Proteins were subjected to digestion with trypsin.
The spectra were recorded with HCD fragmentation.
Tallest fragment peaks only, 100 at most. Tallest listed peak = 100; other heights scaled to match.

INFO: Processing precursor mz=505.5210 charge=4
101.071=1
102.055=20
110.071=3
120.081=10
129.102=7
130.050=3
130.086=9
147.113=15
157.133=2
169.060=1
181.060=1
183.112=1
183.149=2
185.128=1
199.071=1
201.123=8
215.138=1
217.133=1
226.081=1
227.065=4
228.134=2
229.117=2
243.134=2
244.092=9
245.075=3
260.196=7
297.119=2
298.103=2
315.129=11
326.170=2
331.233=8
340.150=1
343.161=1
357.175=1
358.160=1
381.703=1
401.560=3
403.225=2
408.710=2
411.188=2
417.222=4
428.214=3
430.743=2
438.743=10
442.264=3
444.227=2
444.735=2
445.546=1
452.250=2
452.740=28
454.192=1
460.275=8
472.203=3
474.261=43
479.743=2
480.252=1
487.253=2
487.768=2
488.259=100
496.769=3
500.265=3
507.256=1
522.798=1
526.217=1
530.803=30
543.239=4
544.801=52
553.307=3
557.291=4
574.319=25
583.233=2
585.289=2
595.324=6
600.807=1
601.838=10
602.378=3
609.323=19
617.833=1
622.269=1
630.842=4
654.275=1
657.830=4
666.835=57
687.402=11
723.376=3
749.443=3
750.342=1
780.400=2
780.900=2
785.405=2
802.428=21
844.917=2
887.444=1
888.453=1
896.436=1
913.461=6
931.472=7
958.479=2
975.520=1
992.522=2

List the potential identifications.
RSSRQFAAALEDLNEAIK
How sure: firm, 99%
Could also be: none

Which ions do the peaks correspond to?
m/z 101.071: imm Q
m/z 102.055: imm E
m/z 120.081: imm F
m/z 129.102: y(1)-H2O
m/z 130.086: y(1)-NH3
m/z 147.113: y(1)
m/z 157.133: internal-AL-CO
m/z 185.128: internal-AL
m/z 201.123: internal-DL-CO
m/z 215.138: internal-LE-CO
m/z 226.081: internal-NE-H2O
m/z 227.065: internal-ED-H2O
m/z 228.134: internal-LN
m/z 229.117: internal-DL
m/z 243.134: internal-LE
m/z 244.092: internal-NE
m/z 245.075: internal-ED
m/z 260.196: y(2)
m/z 297.119: internal-NEA-H2O
m/z 315.129: internal-NEA
m/z 331.233: y(3)
m/z 340.150: internal-LED-H2O
m/z 343.161: internal-DLN
m/z 357.175: internal-LNE
m/z 358.160: internal-LED
m/z 381.703: b(6)++
m/z 408.710: b(7)-NH3++
m/z 417.222: b(7)++
m/z 428.214: internal-LNEA
m/z 442.264: y(4)-H2O
m/z 444.227: b(8)-NH3++
m/z 444.735: y(16)++++
m/z 452.740: b(8)++
m/z 460.275: y(4)
m/z 472.203: internal-EDLN
m/z 479.743: b(9)-NH3++
m/z 488.259: b(9)++
m/z 544.801: b(10)++
m/z 557.291: y(5)-NH3
m/z 574.319: y(5)
m/z 600.807: b(11)-NH3++
m/z 609.323: b(11)++
m/z 657.830: b(12)-H2O++
m/z 666.835: b(12)++
m/z 687.402: y(6)
m/z 723.376: b(13)++
m/z 780.400: b(14)++
m/z 780.900: b(14)++ 13C
m/z 785.405: y(7)-NH3
m/z 802.428: y(7)
m/z 844.917: b(15)++
m/z 887.444: b(8)-NH3
m/z 888.453: b(8)-NH3 13C
m/z 913.461: y(8)-H2O
m/z 931.472: y(8)
m/z 958.479: b(9)-NH3